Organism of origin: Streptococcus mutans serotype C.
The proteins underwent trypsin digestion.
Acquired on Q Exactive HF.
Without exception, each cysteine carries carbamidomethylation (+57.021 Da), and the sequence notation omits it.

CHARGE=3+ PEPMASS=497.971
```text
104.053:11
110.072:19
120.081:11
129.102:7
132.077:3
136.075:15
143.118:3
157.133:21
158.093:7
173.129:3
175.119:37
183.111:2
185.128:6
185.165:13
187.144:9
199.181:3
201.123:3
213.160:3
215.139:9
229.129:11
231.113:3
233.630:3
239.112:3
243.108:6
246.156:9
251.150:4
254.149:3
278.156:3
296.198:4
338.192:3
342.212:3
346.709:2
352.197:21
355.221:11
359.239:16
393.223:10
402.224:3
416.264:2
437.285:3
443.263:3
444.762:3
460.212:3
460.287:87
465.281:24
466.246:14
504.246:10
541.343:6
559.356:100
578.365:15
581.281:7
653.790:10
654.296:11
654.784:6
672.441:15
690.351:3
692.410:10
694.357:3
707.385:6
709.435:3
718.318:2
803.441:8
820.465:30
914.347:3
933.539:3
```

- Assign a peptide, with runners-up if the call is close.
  {"LTHLINQLVTLAR": "almost certain, 99%"}

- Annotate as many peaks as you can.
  {"y1": 175.119, "y2": 246.156, "y3": 359.239, "y4": 460.287, "y5": 559.356, "y6": 672.441, "b2": 215.139, "b3": 352.197, "b4": 465.281, "b5": 578.365, "b6": 692.410, "b6(2+)": 346.709, "b7": 820.465, "y1-NH3": 158.093, "y2-NH3": 229.129, "y3-NH3": 342.212, "y4-NH3": 443.263, "y5-H2O": 541.343, "b6-NH3(2+)": 338.192, "b7-NH3": 803.441, "b7-NH3(2+)": 402.224, "a2": 187.144, "a4": 437.285, "LA-CO internal": 157.133, "VT-CO internal": 173.129, "VT-H2O internal": 183.111, "LA internal": 185.128, "LV-CO internal": 185.165, "VT internal": 201.123, "LV internal": 213.160, "TH internal": 239.112, "NQ internal": 243.108, "HL internal": 251.150, "imm. H": 110.072}

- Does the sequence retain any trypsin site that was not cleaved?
  No missed cleavages.

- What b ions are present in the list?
  b2, b3, b4, b5, b6 and b7.